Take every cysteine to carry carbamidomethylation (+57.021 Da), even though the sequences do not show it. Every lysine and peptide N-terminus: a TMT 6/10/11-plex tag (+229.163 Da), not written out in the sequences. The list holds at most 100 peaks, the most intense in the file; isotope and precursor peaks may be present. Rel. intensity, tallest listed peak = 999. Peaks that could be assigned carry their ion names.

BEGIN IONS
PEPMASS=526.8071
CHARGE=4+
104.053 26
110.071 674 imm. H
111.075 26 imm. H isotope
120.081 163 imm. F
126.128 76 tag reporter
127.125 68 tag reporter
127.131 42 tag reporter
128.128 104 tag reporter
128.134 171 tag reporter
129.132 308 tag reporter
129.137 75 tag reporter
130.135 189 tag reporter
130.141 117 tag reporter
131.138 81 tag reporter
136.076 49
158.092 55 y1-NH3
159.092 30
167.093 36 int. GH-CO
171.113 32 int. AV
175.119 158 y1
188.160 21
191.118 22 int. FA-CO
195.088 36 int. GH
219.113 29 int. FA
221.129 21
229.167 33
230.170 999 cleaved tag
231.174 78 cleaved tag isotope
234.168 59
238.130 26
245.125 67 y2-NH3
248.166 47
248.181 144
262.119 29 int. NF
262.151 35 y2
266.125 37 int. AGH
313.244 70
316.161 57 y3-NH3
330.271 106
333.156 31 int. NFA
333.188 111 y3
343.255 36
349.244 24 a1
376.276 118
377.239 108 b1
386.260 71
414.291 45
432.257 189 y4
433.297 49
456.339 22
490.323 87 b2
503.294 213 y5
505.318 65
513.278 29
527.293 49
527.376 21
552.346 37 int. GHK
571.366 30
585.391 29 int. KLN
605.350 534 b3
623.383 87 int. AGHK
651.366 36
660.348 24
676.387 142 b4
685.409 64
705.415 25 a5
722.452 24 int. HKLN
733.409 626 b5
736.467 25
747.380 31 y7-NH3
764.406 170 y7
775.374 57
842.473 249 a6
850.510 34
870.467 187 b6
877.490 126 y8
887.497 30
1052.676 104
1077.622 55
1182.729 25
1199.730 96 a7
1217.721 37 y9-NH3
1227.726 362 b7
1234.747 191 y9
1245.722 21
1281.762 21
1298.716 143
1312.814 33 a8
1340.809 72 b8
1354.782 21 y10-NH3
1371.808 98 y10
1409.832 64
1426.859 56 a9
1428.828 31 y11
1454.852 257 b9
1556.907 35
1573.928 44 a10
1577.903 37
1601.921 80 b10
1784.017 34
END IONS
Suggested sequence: FLDAGHKLNFAVASR
Conf.: 99%
Alternative assignments: -
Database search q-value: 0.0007
Protein: Protein disulfide-isomerase A3 (PDIA3, P30101)
Position in protein: 290-304
Organism: Homo sapiens
Residues the ladder does not order: none

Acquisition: Source species: Homo sapiens. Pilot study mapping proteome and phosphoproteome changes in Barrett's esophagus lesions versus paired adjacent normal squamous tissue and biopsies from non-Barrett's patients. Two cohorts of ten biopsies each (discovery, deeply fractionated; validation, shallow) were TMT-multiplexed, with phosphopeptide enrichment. Conditions of this sample: material: esophageal biopsy; multiplexed: Barrett's esophagus, paired adjacent normal and non-Barrett's control biopsies. Enzyme used for proteolysis: trypsin. Run on Q Exactive HF-X. Where isotope peaks gave a fragment's charge, it was converted to its singly charged m/z.